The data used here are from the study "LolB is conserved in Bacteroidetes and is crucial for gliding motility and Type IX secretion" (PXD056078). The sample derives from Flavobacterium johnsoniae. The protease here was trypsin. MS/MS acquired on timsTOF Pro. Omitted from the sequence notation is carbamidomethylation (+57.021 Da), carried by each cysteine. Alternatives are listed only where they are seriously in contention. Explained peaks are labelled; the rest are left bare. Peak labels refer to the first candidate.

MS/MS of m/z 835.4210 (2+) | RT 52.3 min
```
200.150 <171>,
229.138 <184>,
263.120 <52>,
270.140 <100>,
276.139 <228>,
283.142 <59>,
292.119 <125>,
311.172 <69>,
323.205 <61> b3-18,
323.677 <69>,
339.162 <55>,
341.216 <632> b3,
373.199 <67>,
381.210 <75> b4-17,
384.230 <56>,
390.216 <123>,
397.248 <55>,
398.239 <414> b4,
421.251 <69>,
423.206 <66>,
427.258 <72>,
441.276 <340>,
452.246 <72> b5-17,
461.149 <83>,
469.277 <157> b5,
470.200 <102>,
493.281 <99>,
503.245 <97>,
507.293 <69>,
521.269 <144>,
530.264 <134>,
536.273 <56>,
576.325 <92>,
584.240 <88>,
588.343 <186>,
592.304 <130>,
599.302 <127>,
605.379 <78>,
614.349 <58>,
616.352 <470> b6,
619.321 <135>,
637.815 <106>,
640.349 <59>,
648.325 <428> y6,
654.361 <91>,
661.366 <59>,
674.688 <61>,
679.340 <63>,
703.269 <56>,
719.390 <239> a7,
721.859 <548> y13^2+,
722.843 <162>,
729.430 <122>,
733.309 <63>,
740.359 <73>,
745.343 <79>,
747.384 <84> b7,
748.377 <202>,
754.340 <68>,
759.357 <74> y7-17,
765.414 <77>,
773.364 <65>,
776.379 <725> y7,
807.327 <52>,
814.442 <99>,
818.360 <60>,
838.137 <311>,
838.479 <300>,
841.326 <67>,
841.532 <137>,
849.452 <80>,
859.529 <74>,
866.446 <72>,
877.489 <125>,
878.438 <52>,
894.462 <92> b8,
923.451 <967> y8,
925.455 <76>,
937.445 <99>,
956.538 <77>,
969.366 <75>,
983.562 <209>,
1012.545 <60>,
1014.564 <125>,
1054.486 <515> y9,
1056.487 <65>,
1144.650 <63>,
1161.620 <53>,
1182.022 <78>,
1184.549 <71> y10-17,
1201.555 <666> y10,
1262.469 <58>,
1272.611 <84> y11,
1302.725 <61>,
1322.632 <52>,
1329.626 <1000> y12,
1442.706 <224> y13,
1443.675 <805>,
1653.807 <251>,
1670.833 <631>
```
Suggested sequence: NILGAFMFQGDDITK (99%)
PTMs: none; Chemical formula: C75H116N18O23S; Theoretical neutral mass: 1668.8181 Da; Precursor mass error: +5.6 ppm; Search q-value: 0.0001; Residues whose order the peaks leave open: N1-I2, G10-K15